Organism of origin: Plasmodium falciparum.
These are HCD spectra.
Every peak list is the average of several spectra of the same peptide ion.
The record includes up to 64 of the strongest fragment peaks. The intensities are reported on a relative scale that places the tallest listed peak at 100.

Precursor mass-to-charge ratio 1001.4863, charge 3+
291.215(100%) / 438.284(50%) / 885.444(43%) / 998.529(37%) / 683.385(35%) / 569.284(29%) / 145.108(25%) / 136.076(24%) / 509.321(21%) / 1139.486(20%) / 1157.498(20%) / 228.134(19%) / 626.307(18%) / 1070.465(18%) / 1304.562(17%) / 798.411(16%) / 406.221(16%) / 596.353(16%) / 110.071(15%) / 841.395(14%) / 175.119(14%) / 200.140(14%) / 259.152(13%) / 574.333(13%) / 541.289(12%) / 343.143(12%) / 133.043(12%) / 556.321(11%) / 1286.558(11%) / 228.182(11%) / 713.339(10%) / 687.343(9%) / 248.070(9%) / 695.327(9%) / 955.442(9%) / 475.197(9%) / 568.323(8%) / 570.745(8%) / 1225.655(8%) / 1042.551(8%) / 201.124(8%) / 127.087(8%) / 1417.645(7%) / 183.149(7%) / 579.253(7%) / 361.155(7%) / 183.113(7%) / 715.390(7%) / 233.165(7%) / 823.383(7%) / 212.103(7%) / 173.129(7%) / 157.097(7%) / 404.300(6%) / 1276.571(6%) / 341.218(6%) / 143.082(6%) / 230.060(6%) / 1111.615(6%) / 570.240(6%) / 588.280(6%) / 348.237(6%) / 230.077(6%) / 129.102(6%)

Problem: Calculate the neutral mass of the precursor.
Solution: Taking the proton mass 1.00728 off the m/z and then multiplying by 3 gives 3001.437 Da.

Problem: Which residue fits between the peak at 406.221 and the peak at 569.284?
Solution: It works out to 163.063, which fits tyrosine (Y) (residue mass 163.063).

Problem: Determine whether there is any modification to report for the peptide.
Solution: Yes, it bears an iTRAQ 4-plex tag on the N-terminus, carbamidomethylation on C12 and an iTRAQ 4-plex tag on K24.

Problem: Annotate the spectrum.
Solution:
- 291.22: y1 +K(+144.10)
- 438.28: y2 +F
- 509.32: y3 +A
- 596.35: y4 +S
- 683.39: y5 +S
- 798.41: y6 +D
- 885.44: y7 +S
- 998.53: y8 +I
- 1111.62: y9 +I
- 1225.66: y10 +N
- 259.15: b1 +(+144.10)-N
- 406.22: b2 +F
- 569.28: b3 +Y
- 626.31: b4 +G
- 713.34: b5 +S
- 841.40: b6 +Q
- 955.44: b7 +N
- 1070.47: b8 +D
- 1157.50: b9 +S
- 1304.56: b10 +F
- 1417.65: b11 +I
- 695.33: b5-H2O
- 823.38: b6-H2O
- 1139.49: b9-H2O
- 1286.56: b10-H2O
- 541.29: a3
- 1276.57: a10
- 173.13: int SL-CO
- 183.11: int SL-H2O
- 200.14: int LN-CO
- 201.12: int SL
- 228.13: int LN
- 230.06: int C(+57.02)S-H2O
- 230.08: int ND
- 248.07: int C(+57.02)S
- 341.22: int LNI
- 343.14: int IC(+57.02)S-H2O
- 361.16: int IC(+57.02)S
- 475.20: int C(+57.02)SLN
- 133.04: immonium C(cam)
- 136.08: immonium Y
- 145.11: intact tag

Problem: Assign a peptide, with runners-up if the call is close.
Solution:
* (+144.10)-NFYGSQNDSFIC(+57.02)SLNIISDSSAFK(+144.10)	firm, 99%

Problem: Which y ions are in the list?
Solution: y1, y2, y3, y4, y5, y6, y7, y8, y9 and y10.

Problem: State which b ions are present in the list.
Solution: b1, b2, b3, b4, b5, b6, b7, b8, b9, b10 and b11.

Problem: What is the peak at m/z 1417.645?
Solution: You are looking at b11 at m/z 1417.645, which corresponds to the first 11 residues (NFYGSQNDSFI), charge 1+.